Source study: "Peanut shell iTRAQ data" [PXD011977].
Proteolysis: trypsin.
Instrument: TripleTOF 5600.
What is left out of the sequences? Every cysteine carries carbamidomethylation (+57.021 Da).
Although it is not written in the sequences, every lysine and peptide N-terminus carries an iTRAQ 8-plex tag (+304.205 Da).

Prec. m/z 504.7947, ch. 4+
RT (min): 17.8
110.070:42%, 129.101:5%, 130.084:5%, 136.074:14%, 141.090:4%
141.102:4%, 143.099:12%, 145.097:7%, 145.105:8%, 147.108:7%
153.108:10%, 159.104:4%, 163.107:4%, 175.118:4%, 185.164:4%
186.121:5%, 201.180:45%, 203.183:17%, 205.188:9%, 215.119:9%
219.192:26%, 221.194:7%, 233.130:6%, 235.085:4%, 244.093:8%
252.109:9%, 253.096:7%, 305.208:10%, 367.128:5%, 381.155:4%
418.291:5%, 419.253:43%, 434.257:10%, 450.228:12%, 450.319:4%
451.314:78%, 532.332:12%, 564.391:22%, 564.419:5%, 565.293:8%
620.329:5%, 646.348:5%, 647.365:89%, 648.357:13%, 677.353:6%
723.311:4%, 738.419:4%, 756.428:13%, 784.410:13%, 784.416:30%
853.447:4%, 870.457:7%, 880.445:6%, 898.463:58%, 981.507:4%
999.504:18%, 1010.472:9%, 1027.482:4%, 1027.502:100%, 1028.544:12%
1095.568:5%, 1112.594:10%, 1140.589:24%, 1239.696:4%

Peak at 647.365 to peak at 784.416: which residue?
The gap is 137.051, which matches histidine (H), residue mass 137.059.

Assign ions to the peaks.
110.070 -> immonium H | 244.093 -> int(NE) | 252.109 -> int(HN) | 305.208 -> tag ion | 419.253 -> b1 | 451.314 -> y1 | 532.332 -> b2 | 564.391 -> y2 | 620.329 -> b8++ | 647.365 -> b3 | 677.353 -> b9++ | 756.428 -> a4 | 784.416 -> b4 | 880.445 -> b5-H2O | 898.463 -> b5 | 999.504 -> a6 | 1010.472 -> b6-NH3 | 1027.502 -> b6 | 1112.594 -> a7 | 1140.589 -> b7

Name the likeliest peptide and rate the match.
NIDHNEIVNVIK
Posterior probability: 99%

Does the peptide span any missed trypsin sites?
Missed sites: 0.

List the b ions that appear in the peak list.
b1, b2, b3, b4, b5, b6, b7, b8 and b9.